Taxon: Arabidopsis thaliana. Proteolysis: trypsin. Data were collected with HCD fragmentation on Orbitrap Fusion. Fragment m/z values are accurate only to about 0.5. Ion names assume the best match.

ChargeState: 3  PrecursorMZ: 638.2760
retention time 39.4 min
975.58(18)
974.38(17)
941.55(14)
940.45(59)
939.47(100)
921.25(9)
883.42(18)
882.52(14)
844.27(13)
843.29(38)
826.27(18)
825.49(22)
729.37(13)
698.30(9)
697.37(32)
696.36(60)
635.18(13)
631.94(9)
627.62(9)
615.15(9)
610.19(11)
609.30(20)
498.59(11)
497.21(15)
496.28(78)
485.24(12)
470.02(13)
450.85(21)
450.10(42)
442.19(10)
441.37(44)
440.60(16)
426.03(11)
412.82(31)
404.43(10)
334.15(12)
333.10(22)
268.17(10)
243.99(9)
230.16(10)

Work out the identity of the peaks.
230.16	b3
333.10	y3
496.28	y4
497.21	y4 M+1
609.30	y5
615.15	b6
696.36	y6
697.37	y6 M+1
825.49	y7
843.29	b9
844.27	b9 M+1
882.52	y8
939.47	y9
940.45	y9 M+1
974.38	b10

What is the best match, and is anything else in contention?
GGDFTHGNGMGGESIYGEK
Reliability: very high

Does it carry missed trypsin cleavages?
No missed cleavages.